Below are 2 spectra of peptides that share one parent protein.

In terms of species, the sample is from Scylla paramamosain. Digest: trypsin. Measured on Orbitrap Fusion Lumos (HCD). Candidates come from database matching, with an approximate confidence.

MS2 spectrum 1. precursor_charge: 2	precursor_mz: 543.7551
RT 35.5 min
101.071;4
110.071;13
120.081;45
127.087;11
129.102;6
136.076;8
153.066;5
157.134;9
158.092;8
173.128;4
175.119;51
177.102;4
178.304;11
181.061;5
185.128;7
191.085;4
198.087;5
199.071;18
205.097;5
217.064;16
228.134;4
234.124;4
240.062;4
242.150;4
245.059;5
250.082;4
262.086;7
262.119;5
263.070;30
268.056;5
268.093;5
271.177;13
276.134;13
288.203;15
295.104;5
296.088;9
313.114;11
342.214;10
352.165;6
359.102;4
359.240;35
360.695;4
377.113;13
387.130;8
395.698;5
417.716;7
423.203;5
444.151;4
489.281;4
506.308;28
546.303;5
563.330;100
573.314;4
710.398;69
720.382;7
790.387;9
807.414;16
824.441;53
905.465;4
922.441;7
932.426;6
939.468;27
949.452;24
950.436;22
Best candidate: M[+15.9949]DNFGFAIR (very high)
Annotated peaks: 175.119 y1, 288.203 y2, 359.240 y3, 506.308 y4, 563.330 y5, 710.398 y6, 824.441 y7, 939.468 y8, 263.070 b2, 377.113 b3, 158.092 y1-NH3, 271.177 y2-NH3, 342.214 y3-NH3, 489.281 y4-NH3, 546.303 y5-NH3, 807.414 y7-NH3, 922.441 y8-NH3, 199.071 b2-CH4SO, 245.059 b2-H2O, 313.114 b3-CH4SO, 359.102 b3-H2O, 157.134 internal-AI-CO, 177.102 internal-FG-CO, 185.128 internal-AI, 205.097 internal-FG, 234.124 internal-NF-CO, 262.119 internal-NF, 276.134 internal-GFA, 352.165 internal-FGF, 423.203 internal-FGFA, 120.081 imm(F)

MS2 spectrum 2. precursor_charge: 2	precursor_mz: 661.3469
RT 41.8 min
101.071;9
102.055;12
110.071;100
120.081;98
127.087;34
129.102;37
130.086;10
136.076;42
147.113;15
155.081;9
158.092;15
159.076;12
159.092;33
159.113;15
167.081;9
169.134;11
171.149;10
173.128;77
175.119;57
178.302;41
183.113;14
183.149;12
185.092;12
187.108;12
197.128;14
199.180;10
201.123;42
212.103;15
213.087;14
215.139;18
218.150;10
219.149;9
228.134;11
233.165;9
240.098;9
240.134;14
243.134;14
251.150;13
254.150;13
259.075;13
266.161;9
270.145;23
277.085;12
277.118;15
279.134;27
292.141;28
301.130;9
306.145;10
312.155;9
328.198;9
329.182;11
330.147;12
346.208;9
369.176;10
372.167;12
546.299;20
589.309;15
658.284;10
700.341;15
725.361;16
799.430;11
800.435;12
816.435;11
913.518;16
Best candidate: SLSAFVQGWQAK (very high)
Annotated peaks: 147.113 y1, 218.150 y2, 346.208 y3, 589.309 y5, 816.435 y7, 201.123 b2, 129.102 y1-H2O, 130.086 y1-NH3, 328.198 y3-H2O, 329.182 y3-NH3, 700.341 y6-NH3, 183.113 b2-H2O, 270.145 b3-H2O, 173.128 a2, 306.145 internal-SAF, 372.167 internal-QGW, 101.071 imm(Q), 120.081 imm(F), 159.092 imm(W)

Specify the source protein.
Hemocytin (O3P69_017069, A0AAW0TU39).